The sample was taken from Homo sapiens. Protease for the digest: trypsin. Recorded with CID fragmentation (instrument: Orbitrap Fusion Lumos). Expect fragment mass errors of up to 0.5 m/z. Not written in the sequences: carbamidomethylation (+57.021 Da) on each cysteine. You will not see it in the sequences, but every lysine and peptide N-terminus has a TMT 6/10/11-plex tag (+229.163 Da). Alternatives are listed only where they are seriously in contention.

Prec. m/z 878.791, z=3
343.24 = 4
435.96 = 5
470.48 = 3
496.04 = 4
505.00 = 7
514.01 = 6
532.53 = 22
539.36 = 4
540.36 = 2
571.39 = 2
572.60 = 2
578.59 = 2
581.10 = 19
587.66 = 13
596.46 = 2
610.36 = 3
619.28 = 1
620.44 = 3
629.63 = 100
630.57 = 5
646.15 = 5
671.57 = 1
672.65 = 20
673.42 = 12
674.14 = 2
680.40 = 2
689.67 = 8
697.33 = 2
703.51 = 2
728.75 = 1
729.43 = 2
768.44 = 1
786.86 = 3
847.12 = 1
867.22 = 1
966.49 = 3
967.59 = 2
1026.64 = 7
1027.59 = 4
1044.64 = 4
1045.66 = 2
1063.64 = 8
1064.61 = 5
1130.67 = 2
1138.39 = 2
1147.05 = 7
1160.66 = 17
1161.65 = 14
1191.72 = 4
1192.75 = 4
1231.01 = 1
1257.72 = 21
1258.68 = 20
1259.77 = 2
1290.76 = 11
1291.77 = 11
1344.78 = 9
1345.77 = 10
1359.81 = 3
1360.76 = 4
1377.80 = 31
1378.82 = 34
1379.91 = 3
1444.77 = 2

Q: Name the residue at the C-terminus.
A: Arginine (R)

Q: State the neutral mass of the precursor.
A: The value is 2633.351 Da, the product of (m/z − 1.00728) and 3.

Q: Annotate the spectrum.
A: {"610.36": "y5", "697.33": "y6 +S", "768.44": "y7 +A", "966.49": "y9 +PT", "1063.64": "y10 +P", "532.53": "y10(2+)", "1160.66": "y11 +P", "581.10": "y11(2+)", "1257.72": "y12 +P", "629.63": "y12(2+)", "1344.78": "y13 +S", "343.24": "b1 +I", "571.39": "b3 +PM", "1044.64": "b8", "1191.72": "b9 +F", "1290.76": "b10 +V", "1377.80": "b11 +S", "689.67": "b11(2+)", "620.44": "y12-H2O(2+)", "1026.64": "b8-H2O", "1359.81": "b11-H2O", "672.65": "b4 or y13(2+)", "967.59": "y9 13C", "1027.59": "b8-H2O 13C", "1045.66": "b8 13C", "1064.61": "y10 13C", "1161.65": "y11 13C", "1258.68": "y12 13C", "1291.77": "b10 13C"}

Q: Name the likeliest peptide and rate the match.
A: IPMTPTSSFVSPPPPTASPHSNR (prob. 0.99)

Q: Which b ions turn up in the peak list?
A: b1, b3, b8, b9, b10 and b11.

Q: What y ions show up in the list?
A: y5, y6, y7, y9, y10, y11, y12 and y13.

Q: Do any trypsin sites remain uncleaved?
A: Missed sites: 0.